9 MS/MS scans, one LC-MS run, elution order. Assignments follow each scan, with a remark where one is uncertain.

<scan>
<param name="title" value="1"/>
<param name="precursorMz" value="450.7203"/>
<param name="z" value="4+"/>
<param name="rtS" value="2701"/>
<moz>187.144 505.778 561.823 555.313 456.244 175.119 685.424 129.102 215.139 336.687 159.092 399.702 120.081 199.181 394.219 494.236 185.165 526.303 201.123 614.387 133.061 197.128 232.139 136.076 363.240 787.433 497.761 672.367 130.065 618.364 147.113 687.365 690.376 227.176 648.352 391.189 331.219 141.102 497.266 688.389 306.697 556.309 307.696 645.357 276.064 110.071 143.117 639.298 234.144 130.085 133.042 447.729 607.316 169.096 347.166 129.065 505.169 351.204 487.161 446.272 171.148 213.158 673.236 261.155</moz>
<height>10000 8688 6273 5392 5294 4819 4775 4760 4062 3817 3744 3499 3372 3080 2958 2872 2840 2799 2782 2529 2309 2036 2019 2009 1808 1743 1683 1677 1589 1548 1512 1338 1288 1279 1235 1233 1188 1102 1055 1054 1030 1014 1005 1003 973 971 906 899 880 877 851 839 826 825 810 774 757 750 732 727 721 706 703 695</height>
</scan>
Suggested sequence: DC[Carbamidomethyl]GATWVVLGH[Carbamidomethyl]SERR - fair, 65%; alternatively DC[Carbamidomethyl]GATWVVLGHSE[Carbamidomethyl]RR - speculative, 5%; alternatively something unlisted - speculative, 30%
Annotated peaks for the first candidate: y1 = 175.119, y2 = 331.219, y6(2+) = 399.702, y7(2+) = 456.244, y8(2+) = 505.778, y9(2+) = 555.313, y10(2+) = 648.352, b2 = 276.064, b5 = 505.169, y6-17(2+) = 391.189, y7-17(2+) = 447.729, y8-17(2+) = 497.266, b5-18 = 487.161, b6-18 = 673.236, imm(H) = 110.071, imm(C(cam)) = 133.042, imm(W) = 159.092

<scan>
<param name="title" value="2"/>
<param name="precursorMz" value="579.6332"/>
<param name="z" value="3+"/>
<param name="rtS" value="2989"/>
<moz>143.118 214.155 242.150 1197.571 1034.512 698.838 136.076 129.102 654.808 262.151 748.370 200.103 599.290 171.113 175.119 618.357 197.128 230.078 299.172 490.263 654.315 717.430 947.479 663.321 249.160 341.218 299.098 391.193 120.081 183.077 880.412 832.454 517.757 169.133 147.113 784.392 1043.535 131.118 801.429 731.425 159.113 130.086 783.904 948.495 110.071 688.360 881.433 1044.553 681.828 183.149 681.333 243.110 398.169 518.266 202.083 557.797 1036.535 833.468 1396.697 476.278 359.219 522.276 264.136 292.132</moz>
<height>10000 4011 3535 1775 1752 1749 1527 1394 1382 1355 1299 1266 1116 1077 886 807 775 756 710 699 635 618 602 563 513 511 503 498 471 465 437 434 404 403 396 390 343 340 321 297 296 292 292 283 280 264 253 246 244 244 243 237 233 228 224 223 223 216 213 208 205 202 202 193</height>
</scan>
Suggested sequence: [Carbamidomethyl]-IAVAQYSDDVKVESR - good, 85%; alternatively something unlisted - speculative, 15%
Mods: carbamidomethylation on the N-terminus; Molecular formula: C74H121N21O27; Calculated monoisotopic mass: 1735.8741 Da; Matched intensity: 75%; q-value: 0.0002; From protein: Collagen alpha-3(VI) chain (COL6A3, P12111)
Annotated peaks: y1 = 175.119, y2 = 262.151, y3 = 391.193, y4 = 490.263, y5 = 618.357, y6 = 717.430, y6(2+) = 359.219, y7 = 832.454, y8 = 947.479, y9 = 1034.512, y9(2+) = 517.757, y10 = 1197.571, y10(2+) = 599.290, y11(2+) = 663.321, y12(2+) = 698.838, y13(2+) = 748.370, b1 = 171.113, b2 = 242.150, b3 = 341.218, y11-18(2+) = 654.315, y11-17(2+) = 654.808, a1 = 143.118, a2 = 214.155, internal-AQ = 200.103, internal-QY-28 = 264.136, internal-QY = 292.132, internal-VAQ = 299.172, imm(Y) = 136.076

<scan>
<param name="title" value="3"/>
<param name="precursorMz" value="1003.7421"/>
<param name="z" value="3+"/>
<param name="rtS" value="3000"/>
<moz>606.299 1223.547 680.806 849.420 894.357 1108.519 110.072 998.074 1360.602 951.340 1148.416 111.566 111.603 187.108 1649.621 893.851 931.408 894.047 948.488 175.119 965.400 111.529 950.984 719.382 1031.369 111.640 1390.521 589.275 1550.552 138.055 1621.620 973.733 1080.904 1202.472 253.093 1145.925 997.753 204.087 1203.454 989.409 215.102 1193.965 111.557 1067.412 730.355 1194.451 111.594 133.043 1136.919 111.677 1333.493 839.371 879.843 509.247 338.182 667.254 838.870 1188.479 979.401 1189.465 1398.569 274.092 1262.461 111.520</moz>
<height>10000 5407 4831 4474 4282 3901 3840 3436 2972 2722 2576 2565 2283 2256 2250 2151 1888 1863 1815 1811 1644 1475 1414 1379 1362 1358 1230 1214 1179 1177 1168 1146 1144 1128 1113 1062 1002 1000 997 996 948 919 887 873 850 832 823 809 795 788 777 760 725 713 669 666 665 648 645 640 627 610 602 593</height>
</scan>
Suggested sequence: none found

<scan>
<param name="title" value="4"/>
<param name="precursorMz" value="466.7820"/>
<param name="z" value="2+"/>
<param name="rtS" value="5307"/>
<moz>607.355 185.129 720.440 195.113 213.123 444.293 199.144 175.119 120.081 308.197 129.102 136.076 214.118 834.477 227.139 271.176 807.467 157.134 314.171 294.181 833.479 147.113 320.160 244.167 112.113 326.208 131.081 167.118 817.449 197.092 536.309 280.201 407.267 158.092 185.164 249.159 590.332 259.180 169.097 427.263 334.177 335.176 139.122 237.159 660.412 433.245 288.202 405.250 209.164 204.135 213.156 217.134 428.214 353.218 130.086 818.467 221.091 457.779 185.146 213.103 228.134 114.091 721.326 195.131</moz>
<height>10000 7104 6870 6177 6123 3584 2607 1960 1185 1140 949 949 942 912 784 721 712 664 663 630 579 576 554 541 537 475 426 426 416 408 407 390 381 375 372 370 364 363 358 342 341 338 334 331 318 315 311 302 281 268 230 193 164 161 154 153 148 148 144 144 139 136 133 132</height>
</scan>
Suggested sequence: [Delta:H(2)C(2)]-VSIYGVIR - good, 85%; alternatively something unlisted - speculative, 15%
Mods: an acetaldehyde adduct on the N-terminus; Calculated monoisotopic mass: 931.5491 Da; Matched intensity: 71%; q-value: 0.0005; From protein: Tenascin (TNC, P24821)
Annotated peaks: y1 = 175.119, y2 = 288.202, y4 = 444.293, y5 = 607.355, y6 = 720.440, y7 = 807.467, b2 = 213.123, b3 = 326.208, y1-17 = 158.092, y2-17 = 271.176, y4-17 = 427.263, y5-17 = 590.332, b2-18 = 195.113, b3-18 = 308.197, a2 = 185.129, precursor-18(2+) = 457.779, internal-YG = 221.091, internal-YGV = 320.160, internal-IYG = 334.177, internal-IYGV = 433.245, imm(Y) = 136.076

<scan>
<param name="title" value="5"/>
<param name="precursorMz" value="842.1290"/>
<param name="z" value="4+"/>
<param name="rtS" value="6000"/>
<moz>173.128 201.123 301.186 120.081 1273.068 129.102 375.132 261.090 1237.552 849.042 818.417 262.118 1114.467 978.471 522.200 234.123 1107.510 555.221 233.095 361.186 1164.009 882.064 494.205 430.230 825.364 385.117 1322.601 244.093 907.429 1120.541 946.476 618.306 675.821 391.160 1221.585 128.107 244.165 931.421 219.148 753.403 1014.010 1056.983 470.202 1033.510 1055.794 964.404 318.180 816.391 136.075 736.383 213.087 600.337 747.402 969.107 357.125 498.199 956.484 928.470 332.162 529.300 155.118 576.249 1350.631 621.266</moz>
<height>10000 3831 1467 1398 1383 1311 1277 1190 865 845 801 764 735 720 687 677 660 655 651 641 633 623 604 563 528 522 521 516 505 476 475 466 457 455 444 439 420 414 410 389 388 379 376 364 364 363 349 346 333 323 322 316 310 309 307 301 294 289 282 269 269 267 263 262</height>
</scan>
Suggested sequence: TVMENFVAFVDK[Carbamidomethyl]C[Carbamidomethyl]C[Carbamidomethyl]AADDKEAC[Carbamidomethyl]FAVEGPK - tentative, 60%; alternatively TVMENFVAFVD[Carbamidomethyl]KC[Carbamidomethyl]C[Carbamidomethyl]AADDKEAC[Carbamidomethyl]FAVEGPK - speculative, 15%; alternatively something unlisted - speculative, 25%
Annotated peaks for the first candidate: y2 = 244.165, y3 = 301.186, y4 = 430.230, y5 = 529.300, y6 = 600.337, y7 = 747.402, y8 = 907.429, y9 = 978.471, y10 = 1107.510, y11(2+) = 618.306, y12 = 1350.631, y12(2+) = 675.821, y17(2+) = 964.404, y19(2+) = 1114.467, y20(2+) = 1164.009, y21(2+) = 1237.552, y21(3+) = 825.364, y22(2+) = 1273.068, y22(3+) = 849.042, y23(2+) = 1322.601, y23(3+) = 882.064, y25(3+) = 969.107, y27(3+) = 1055.794, b2 = 201.123, b3 = 332.162, y1-18 = 129.102, b10-18 = 1120.541, a2 = 173.128, internal-ME-28 = 233.095, internal-NF-28 = 234.123, internal-EN = 244.093, internal-ME = 261.090, internal-NF = 262.118, internal-FVA = 318.180, internal-MEN-18 = 357.125, internal-NFV = 361.186, internal-MEN = 375.132, internal-ENF = 391.160, internal-MENF = 522.200, imm(F) = 120.081

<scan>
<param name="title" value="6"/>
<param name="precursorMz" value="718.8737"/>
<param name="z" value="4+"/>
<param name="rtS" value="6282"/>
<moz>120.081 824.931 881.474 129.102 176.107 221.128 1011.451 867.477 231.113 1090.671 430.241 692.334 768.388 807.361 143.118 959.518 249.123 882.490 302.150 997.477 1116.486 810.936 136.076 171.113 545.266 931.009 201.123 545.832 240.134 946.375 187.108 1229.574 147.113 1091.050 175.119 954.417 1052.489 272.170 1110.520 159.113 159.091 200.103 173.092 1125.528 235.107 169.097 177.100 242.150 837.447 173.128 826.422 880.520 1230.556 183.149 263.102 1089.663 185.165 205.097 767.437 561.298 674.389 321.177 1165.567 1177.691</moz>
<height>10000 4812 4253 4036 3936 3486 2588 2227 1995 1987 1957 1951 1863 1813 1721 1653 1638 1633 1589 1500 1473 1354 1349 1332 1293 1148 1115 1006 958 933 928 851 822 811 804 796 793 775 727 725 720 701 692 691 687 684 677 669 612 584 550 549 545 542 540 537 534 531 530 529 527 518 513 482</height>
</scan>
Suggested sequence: YTQSNGRRPFGISALIVGFDFDGTPR with an M+1 precursor - good, 90%
Mods: none; Molecular formula: C129H195N37O38; Calculated monoisotopic mass: 2870.4464 Da; Matched intensity: 48%
Annotated peaks: y1 = 175.119, y2 = 272.170, y4 = 430.241, y5 = 545.266, y6 = 692.334, y9 = 1011.451, y10 = 1110.520, b14(2+) = 768.388, b15(2+) = 824.931, b16(2+) = 881.474, b17(2+) = 931.009, b18(2+) = 959.518, internal-GI-28 = 143.118, internal-GI = 171.113, internal-IS-28 = 173.128, internal-FG-28 = 177.100, internal-IS = 201.123, internal-FG = 205.097, internal-FD-28 = 235.107, internal-FD = 263.102, internal-PFG = 302.150, imm(F) = 120.081, imm(Y) = 136.076

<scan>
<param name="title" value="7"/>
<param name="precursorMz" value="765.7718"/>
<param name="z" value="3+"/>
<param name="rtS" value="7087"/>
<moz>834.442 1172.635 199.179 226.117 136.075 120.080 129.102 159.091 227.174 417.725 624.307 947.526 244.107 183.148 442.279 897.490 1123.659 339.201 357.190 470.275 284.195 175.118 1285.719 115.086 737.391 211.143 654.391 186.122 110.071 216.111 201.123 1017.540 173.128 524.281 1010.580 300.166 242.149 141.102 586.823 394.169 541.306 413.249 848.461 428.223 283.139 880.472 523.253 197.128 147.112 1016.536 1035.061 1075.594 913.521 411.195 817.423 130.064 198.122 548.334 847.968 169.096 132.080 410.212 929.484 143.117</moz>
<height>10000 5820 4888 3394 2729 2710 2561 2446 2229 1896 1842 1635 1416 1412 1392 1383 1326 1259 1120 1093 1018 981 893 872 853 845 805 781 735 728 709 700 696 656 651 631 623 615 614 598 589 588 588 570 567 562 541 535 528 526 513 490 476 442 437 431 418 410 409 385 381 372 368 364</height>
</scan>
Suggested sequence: LLGWIQNK[Carbamidomethyl]LPQLPITNFSR - fair, 70%; alternatively something unlisted - speculative, 30%
Annotated peaks: y1 = 175.118, y5 = 624.307, y6 = 737.391, y7 = 834.442, y7(2+) = 417.725, y8 = 947.526, y9 = 1075.594, y10 = 1172.635, y10(2+) = 586.823, y11 = 1285.719, y15(2+) = 913.521, y17(2+) = 1035.061, b2 = 227.174, b3 = 284.195, b4 = 470.275, b8 = 1010.580, b9 = 1123.659, y7-17 = 817.423, y14-18(2+) = 847.968, y14-17(2+) = 848.461, a2 = 199.179, a4 = 442.279, internal-LP-28 = 183.148, internal-PQ-28 = 198.122, internal-LP = 211.143, internal-GW-28 = 216.111, internal-PQ = 226.117, internal-IQ = 242.149, internal-GW = 244.107, internal-NK[Carbamidomethyl] = 300.166, internal-LPQ = 339.201, internal-LGW = 357.190, internal-NK[Carbamidomethyl]L = 413.249, internal-QNK[Carbamidomethyl] = 428.223, internal-IQNK[Carbamidomethyl] = 541.306, imm(F) = 120.080, imm(W) = 159.091

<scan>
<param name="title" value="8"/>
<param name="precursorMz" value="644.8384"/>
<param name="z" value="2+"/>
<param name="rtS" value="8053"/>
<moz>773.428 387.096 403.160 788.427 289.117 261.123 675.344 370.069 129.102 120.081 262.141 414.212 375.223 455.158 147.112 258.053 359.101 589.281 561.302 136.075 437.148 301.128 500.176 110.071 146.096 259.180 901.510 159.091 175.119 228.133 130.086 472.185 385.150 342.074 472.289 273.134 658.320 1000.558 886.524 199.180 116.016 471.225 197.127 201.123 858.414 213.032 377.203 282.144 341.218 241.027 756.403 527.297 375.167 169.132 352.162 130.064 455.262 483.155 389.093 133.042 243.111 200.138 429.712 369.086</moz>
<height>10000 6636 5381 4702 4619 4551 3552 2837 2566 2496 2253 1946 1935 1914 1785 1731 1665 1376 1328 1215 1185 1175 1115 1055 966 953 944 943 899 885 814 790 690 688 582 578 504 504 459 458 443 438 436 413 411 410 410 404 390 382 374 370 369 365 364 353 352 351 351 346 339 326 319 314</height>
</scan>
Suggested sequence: [Delta:H(2)C(2)]-DFNIPGFPTVR - fair, 80%; alternatively something unlisted - speculative, 20%
Annotated peaks: y1 = 175.119, y4 = 472.289, y7 = 773.428, y8 = 886.524, y9 = 1000.558, b2 = 289.117, b3 = 403.160, y4-17 = 455.262, y7-17 = 756.403, b3-18 = 385.150, a2 = 261.123, a3 = 375.167, imm(F) = 120.081

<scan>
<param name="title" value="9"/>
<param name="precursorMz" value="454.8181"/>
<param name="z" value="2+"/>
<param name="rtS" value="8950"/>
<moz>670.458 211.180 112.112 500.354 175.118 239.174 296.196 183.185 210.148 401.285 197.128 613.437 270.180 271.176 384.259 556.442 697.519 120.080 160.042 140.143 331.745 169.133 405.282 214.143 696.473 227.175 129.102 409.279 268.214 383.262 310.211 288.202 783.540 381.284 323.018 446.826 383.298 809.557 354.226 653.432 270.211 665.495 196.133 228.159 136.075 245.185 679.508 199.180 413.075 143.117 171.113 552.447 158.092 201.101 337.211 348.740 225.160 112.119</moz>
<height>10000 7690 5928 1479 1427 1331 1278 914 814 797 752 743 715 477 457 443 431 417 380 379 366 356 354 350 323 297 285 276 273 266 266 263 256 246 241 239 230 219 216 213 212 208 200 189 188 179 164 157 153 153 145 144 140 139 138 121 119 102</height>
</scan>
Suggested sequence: [Delta:H(2)C(2)]-VLGLVLLR - fair, 75%; alternatively something unlisted - speculative, 25%
Annotated peaks: y1 = 175.118, y2 = 288.202, y3 = 401.285, y4 = 500.354, y5 = 613.437, y6 = 670.458, y7 = 783.540, b2 = 239.174, b3 = 296.196, b4 = 409.279, y1-17 = 158.092, y2-17 = 271.176, y3-17 = 384.259, y6-17 = 653.432, a2 = 211.180, a4 = 381.284, internal-LG-28 = 143.117, internal-LG = 171.113, internal-LL-28 = 199.180, internal-LL = 227.175, internal-GLV = 270.180, internal-LGLV = 383.262

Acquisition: Biological source: Homo sapiens. Sample details: strain: LN308 glioblastoma cell line; material: conditioned medium (secretome); medium: serum-free DMEM; extract: ethanol-precipitated proteins, tryptic digest. The enzyme used for digestion was trypsin. The instrument in this experiment was Q Exactive; ions were fragmented by HCD.